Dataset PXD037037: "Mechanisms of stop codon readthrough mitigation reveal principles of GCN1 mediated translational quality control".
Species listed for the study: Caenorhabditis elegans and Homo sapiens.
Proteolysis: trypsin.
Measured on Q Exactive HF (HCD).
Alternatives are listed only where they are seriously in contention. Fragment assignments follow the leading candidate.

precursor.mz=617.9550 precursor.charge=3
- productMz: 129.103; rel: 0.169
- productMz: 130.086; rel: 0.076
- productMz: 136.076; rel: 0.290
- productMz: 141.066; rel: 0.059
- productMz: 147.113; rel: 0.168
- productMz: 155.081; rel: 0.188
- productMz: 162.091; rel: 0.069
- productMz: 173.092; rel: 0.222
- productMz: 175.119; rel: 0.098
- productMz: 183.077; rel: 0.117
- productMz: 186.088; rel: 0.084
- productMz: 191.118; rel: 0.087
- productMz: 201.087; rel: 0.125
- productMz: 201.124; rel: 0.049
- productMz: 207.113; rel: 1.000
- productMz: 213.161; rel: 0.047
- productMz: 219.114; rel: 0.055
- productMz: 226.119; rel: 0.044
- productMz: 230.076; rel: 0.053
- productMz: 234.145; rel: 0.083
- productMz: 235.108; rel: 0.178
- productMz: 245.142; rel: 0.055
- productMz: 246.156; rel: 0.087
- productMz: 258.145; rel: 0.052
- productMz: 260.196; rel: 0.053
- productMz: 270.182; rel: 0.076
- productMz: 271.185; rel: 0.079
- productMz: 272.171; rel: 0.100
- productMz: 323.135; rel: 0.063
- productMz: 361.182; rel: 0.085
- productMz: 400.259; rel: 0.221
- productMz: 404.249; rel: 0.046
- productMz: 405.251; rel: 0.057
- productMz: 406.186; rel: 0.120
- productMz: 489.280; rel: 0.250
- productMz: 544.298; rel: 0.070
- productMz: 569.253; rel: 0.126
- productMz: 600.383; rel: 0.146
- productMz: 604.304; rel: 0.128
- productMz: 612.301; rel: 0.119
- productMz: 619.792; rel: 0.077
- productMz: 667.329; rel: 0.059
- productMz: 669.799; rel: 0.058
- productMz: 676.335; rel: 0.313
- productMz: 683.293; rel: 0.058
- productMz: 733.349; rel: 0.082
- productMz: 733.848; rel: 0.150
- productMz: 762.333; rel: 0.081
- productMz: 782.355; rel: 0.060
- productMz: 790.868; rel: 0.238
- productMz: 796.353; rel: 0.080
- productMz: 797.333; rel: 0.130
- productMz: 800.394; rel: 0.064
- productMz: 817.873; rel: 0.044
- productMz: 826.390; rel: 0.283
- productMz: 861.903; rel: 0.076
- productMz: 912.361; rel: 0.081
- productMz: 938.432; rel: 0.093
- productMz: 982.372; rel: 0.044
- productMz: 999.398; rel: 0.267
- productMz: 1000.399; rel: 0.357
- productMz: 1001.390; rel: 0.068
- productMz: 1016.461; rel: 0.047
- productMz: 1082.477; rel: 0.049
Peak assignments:
ion	m/z
y1	147.113
y4	489.280
y4^2	245.142
y5	604.304
y6	733.349
y9	1082.477
y10^2	619.792
y11^2	676.335
y12^2	733.848
y13^2	790.868
y14^2	826.390
y15^2	861.903
b2	201.087
y1-H2O	129.103
y1-NH3	130.086
y11-H2O^2	667.329
y13-NH3^2	782.355
y14-NH3^2	817.873
b2-H2O	183.077
b9-H2O	938.432
a2	173.092
Imm-Y	136.076
Hits: {"EAANDIRGEYEDARDK": "99%"}
Modified residues: none
Explained intensity: 39%
Bonds covered: 11 of 15
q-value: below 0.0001
Protein: Transforming acid coiled-coil-containing protein 1 (tac-1, G5ECG0)
Protein positions: 146-161
Precursor neutral mass: 1850.843 Da
Residues whose order the peaks leave open: G8-Y10, A13-D15